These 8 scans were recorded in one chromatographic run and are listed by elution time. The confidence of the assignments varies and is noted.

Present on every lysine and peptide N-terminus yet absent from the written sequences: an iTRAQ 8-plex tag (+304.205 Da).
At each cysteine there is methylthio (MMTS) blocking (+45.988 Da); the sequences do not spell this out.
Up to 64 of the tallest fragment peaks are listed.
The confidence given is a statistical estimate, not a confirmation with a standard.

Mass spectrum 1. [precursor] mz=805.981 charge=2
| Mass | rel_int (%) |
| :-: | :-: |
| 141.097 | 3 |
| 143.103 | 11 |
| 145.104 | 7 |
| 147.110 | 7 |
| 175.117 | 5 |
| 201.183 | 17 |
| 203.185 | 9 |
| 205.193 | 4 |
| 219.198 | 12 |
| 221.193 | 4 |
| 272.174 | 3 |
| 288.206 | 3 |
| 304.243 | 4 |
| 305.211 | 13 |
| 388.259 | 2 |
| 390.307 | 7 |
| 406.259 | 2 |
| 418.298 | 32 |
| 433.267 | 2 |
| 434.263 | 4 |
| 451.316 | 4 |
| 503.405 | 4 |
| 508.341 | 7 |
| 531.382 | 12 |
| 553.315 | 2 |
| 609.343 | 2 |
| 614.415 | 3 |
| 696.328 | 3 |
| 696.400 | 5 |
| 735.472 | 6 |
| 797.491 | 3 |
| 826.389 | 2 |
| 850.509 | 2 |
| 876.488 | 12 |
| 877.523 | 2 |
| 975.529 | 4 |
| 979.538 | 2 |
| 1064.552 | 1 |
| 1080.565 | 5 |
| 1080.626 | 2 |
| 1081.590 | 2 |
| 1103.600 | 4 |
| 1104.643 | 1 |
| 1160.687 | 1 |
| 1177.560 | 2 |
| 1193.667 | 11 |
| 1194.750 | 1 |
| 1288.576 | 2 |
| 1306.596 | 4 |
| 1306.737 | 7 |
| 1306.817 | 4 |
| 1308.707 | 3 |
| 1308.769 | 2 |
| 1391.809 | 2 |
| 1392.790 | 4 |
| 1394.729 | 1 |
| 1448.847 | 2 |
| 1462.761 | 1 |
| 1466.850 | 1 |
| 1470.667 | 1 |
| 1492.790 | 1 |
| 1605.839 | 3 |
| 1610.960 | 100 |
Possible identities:
- LITEDVQGK 0.99
Intensity explained: 54%
Species: Homo sapiens
Order taken from the database: V6-Q7
Peak labels:
* 1610.960 = parent
* 418.298 = b1
* 305.211 = intact tag
* 531.382 = b2
* 876.488 = b5
* 1193.667 = y8
* 390.307 = a1
* 508.341 = y2
* 735.472 = y4
* 1080.565 = y7
* 451.316 = y1
* 614.415 = b3-18
* 850.509 = y5
* 979.538 = y6

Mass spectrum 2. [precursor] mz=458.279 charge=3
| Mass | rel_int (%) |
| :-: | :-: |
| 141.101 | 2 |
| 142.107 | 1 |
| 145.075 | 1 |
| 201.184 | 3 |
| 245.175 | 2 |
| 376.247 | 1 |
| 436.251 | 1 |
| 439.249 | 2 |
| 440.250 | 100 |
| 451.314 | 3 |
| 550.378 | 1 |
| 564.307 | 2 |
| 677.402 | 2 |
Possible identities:
- AVELDLVPGR 0.45
- ATVMDVK selected as M+1 0.10
- other 0.45
More than one peptide fits the precursor and some of the fragments.
Peak labels under the best match:
* 376.247 = b1

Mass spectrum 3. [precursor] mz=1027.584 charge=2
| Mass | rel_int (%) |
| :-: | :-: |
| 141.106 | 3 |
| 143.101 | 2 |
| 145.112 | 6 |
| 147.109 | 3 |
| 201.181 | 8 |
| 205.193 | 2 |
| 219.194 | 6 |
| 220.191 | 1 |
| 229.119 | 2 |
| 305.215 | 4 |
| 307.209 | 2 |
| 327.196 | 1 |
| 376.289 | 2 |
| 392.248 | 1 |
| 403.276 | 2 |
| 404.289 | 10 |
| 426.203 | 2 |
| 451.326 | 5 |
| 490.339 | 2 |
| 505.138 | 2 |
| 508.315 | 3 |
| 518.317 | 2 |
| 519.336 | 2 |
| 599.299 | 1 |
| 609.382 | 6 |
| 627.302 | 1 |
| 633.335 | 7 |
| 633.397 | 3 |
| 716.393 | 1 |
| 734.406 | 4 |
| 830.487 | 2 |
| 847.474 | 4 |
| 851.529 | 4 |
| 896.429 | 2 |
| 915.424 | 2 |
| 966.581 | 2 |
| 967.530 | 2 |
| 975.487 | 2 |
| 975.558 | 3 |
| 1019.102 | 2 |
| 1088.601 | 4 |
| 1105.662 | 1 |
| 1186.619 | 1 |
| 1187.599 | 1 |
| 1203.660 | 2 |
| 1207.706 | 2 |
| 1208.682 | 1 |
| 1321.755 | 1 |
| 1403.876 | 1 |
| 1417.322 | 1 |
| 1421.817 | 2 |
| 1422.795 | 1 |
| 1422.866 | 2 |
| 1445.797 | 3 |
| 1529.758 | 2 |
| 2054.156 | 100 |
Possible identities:
- VNDTIQIDLETGK 0.99
Intensity explained: 23%
Species: Homo sapiens
Order taken from the database: I7-D8, L9-E10, T11-G12
Peak labels:
* 404.289 = b1
* 609.382 = y3
* 451.326 = y1
* 734.406 = b4
* 847.474 = b5
* 851.529 = y5
* 305.215 = intact tag
* 975.558 = b6
* 1445.797 = b10
* 1203.660 = b8
* 518.317 = b2
* 1207.706 = y8
* 376.289 = a1
* 490.339 = a2
* 1421.817 = y10
* 716.393 = b4-18
* 1186.619 = b8-17

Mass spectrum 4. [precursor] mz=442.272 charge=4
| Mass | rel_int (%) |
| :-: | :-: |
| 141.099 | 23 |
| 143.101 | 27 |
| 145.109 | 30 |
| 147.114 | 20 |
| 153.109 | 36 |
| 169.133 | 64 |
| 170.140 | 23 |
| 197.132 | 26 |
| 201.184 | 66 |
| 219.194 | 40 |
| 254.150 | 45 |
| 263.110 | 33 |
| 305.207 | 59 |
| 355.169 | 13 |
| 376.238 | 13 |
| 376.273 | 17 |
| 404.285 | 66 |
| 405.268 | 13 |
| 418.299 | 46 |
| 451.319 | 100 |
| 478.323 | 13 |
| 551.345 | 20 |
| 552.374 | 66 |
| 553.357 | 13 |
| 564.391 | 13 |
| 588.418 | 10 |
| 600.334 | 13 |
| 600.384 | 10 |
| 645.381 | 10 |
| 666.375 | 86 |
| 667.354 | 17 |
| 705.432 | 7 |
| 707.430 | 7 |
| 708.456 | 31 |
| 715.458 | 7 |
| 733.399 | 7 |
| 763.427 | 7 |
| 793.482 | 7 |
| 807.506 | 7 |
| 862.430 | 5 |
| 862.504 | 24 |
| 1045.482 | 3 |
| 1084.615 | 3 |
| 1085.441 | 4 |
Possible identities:
- VFDPVPVGVTK 0.99
Intensity explained: 39%
Species: Homo sapiens
Order taken from the database: P6-V7, G8-V9
Peak labels:
* 451.319 = y1
* 666.375 = b3
* 404.285 = b1
* 552.374 = y2
* 254.150 = internal-PVG
* 708.456 = y4
* 862.504 = b5
* 551.345 = b2
* 763.427 = b4

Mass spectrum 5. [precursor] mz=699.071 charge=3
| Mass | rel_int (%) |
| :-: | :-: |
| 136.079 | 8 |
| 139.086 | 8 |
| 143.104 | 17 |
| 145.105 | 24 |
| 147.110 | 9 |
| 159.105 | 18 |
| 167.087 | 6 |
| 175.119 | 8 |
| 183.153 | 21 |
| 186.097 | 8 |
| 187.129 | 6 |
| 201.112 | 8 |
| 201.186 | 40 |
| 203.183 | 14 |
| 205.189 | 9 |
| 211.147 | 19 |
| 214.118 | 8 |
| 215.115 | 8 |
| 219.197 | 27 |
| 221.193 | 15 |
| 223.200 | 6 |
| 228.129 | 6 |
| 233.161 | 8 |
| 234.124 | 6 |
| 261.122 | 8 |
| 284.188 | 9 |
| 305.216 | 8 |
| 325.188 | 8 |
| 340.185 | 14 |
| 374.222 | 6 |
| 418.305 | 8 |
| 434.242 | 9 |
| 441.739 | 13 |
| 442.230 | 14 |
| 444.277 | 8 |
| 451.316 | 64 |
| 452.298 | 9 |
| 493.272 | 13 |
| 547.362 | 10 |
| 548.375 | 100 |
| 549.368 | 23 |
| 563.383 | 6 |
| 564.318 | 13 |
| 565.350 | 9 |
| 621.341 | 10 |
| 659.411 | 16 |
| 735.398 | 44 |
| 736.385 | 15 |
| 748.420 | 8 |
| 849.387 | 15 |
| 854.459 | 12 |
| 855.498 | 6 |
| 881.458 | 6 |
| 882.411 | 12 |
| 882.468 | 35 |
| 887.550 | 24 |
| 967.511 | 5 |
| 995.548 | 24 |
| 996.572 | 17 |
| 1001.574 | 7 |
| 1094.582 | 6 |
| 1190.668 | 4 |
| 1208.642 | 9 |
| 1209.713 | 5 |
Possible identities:
- STAGNFLVNPLEPK 0.99
Intensity explained: 40%
Species: Homo sapiens
Order taken from the database: S1-G4, P10-E12
Peak labels:
* 548.375 = y2
* 451.316 = y1
* 735.398 = b5
* 882.468 = b6
* 995.548 = b7
* 887.550 = y5
* 659.411 = y3-18
* 340.185 = internal-PLE
* 854.459 = a6
* 621.341 = b4
* 1208.642 = b9
* 325.188 = internal-NPL
* 444.277 = y5(2+)
* 1001.574 = y6
* 1190.668 = b9-18

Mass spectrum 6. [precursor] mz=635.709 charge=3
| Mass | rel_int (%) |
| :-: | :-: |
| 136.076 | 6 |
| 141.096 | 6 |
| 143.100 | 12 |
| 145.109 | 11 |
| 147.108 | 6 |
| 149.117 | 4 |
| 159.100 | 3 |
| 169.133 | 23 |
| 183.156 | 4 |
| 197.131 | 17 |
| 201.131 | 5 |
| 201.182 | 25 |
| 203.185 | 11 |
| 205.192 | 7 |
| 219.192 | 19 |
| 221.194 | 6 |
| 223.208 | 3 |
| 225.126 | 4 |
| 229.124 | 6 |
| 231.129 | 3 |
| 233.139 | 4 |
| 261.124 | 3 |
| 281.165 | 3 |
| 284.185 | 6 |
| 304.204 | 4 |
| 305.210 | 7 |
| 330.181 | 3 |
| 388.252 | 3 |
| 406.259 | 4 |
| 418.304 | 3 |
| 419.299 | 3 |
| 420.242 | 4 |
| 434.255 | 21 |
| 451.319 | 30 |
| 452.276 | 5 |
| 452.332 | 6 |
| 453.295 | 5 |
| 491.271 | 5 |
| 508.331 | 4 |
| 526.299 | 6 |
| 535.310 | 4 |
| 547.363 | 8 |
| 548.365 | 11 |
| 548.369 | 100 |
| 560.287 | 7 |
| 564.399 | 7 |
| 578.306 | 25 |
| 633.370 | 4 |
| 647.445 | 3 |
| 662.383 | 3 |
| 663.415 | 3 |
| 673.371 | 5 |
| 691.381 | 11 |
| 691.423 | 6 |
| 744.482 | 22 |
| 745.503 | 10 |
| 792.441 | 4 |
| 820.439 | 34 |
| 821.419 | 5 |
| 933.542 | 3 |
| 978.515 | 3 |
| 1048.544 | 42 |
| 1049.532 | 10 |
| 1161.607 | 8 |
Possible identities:
- EGSIEIDIPVPK 0.99
Intensity explained: 49%
Species: Homo sapiens
Order taken from the database: I6-D7
Peak labels:
* 548.369 = y2
* 1048.544 = b7
* 820.439 = b5
* 451.319 = y1
* 578.306 = b3
* 744.482 = y4
* 434.255 = b1
* 691.381 = b4
* 560.287 = b3-18
* 305.210 = intact tag
* 673.371 = b4-18
* 491.271 = b2
* 406.259 = a1
* 792.441 = a5
* 647.445 = y3

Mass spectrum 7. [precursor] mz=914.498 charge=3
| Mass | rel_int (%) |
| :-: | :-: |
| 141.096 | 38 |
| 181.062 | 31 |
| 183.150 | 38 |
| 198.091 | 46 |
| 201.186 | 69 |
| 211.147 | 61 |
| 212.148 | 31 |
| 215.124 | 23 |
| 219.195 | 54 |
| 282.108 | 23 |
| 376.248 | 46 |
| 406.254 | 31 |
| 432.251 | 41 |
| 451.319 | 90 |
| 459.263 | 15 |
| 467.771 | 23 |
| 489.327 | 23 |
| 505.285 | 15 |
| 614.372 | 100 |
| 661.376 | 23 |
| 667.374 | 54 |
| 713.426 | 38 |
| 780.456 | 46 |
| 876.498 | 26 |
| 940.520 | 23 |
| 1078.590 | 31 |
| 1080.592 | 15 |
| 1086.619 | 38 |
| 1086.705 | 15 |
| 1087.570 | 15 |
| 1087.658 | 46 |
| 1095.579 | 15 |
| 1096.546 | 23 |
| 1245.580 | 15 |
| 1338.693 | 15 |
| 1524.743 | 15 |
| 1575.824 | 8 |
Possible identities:
- TFNLTAGSLESTEPIYVYK 0.90
Intensity explained: 31%
Species: Homo sapiens
Order taken from the database: F2-N3, T5-E10, S11-I15, Y16-V17
Peak labels:
* 614.372 = y2
* 451.319 = y1
* 667.374 = b3
* 780.456 = b4
* 406.254 = b1
* 1078.590 = b8-18
* 876.498 = y4
* 1338.693 = b10

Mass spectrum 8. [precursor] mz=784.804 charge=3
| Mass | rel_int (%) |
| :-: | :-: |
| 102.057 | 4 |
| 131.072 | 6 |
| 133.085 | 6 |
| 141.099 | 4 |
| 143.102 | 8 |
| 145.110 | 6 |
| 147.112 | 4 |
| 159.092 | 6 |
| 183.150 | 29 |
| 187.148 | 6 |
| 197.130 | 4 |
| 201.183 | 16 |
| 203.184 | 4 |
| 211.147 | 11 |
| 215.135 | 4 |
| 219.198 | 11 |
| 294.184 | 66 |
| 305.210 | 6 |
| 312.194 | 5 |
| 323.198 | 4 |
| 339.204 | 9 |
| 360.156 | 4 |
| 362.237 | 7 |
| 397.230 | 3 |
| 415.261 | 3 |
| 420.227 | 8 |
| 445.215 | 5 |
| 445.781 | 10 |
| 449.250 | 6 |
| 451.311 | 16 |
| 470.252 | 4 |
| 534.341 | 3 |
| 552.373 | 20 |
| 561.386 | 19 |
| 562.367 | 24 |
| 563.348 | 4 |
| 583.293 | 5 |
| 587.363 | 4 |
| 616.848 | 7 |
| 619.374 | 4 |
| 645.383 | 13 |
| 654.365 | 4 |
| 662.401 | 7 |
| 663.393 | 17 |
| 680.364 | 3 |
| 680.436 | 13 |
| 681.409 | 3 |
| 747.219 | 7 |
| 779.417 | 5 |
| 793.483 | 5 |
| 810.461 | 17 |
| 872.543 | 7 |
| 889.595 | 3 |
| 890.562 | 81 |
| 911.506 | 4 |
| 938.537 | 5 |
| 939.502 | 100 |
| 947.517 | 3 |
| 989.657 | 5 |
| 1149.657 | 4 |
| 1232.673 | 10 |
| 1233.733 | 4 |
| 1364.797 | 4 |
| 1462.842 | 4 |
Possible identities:
- GSLTFEPLTLVPIQTK 0.99
Intensity explained: 50%
Species: Homo sapiens
Order taken from the database: S2-T4, P7-L8, T9-V11, P12-I13
Peak labels:
* 939.502 = b6
* 890.562 = y5
* 552.373 = y2
* 810.461 = b5
* 663.393 = b4
* 451.311 = y1
* 645.383 = b4-18
* 680.436 = y3
* 1232.673 = b9-18
* 445.781 = y5(2+)
* 339.204 = internal-PIQ
* 362.237 = b1
* 662.401 = y3-18
* 872.543 = y5-18
* 305.210 = intact tag
* 312.194 = internal-PLT
* 1149.657 = b8
* 197.130 = internal-VP
* 911.506 = a6
* 1462.842 = b11

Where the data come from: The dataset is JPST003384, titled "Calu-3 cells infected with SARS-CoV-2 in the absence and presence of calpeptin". Sample organism: Homo sapiens. The peptides result from digestion with trypsin. Instrument | TripleTOF 5600.